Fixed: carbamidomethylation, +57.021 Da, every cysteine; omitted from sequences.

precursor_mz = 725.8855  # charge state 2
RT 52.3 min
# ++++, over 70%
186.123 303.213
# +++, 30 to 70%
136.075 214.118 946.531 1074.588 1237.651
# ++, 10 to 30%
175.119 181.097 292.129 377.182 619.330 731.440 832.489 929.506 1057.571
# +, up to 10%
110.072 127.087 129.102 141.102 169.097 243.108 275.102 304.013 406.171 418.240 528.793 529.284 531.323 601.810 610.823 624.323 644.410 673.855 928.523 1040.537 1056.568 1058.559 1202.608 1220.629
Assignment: NVYQNTSLLDKR (very high, 99%)
PTMs: none | Molecular formula: C62H103N19O21 | Monoisotopic mass: 1449.7576 Da | Error: -0.8 ppm | Explained intensity: 87% | Order taken from the database: N1-V2
Assignments:
ion	m/z
Imm-Y	136.075
y1	175.119
a2	186.123
b2	214.118
internal-QN	243.108
internal-YQ	292.129
y2	303.213
b3	377.182
internal-YQN	406.171
y3	418.240
y9-H2O^2+	528.793
y9-NH3^2+	529.284
y4	531.323
y10-NH3^2+	610.823
y10^2+	619.330
y5	644.410
y6	731.440
y7	832.489
y8-H2O	928.523
y8-NH3	929.506
y8	946.531
y9-NH3	1057.571
y9	1074.588
y10-NH3	1220.629
y10	1237.651

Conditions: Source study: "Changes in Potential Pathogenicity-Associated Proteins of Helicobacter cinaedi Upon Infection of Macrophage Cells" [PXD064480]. Organism of origin: Helicobacter cinaedi CCUG 18818 = ATCC BAA-847. The sample: strain: ATCC BAA-847. Peptides were produced with trypsin as the protease. These spectra were measured on Q Exactive HF.